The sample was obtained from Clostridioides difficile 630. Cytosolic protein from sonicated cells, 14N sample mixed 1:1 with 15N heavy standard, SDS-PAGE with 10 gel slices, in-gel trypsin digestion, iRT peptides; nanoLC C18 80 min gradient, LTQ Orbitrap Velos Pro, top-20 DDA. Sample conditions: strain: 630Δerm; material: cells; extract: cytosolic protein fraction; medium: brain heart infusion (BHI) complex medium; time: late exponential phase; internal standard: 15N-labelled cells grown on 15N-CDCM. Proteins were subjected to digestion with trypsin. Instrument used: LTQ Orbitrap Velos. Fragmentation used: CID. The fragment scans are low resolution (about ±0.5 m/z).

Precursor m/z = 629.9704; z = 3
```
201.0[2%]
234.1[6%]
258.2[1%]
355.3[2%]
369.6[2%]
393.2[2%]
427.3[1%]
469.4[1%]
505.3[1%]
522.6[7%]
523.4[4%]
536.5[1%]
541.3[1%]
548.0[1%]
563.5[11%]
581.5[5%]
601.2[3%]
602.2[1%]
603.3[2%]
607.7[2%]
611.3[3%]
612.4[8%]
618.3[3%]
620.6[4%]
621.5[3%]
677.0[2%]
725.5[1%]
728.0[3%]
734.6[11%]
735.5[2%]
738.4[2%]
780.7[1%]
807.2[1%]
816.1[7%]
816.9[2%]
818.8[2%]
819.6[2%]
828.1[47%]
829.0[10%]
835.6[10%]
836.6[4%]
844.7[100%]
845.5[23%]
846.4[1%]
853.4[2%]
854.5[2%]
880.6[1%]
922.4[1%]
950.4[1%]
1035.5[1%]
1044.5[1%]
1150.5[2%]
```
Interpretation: SLGYDEEKIN[+0.9840]NFKDSK (high)
Modified residues: deamidation on N10
Elemental formula: C82H126N20O31
Mass error: -0.2 ppm
Matched intensity: 68%
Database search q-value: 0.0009
Species: Clostridioides difficile
Precursor neutral mass: 1886.889 Da
Order not fixed by the main ion series: E7-I9, N11-D14
Assignments: y2 = 234.1, y6^2 = 369.6, y14^3 = 563.5, b15^3 = 581.5, y15^3 = 601.2, y10-H2O^2 = 603.3, y10^2 = 612.4, y11^2 = 677.0, y12^2 = 734.6, y13^2 = 816.1, b14^2 = 828.1, y14-H2O^2 = 835.6, y14^2 = 844.7, y7 = 853.4, b10 = 1150.5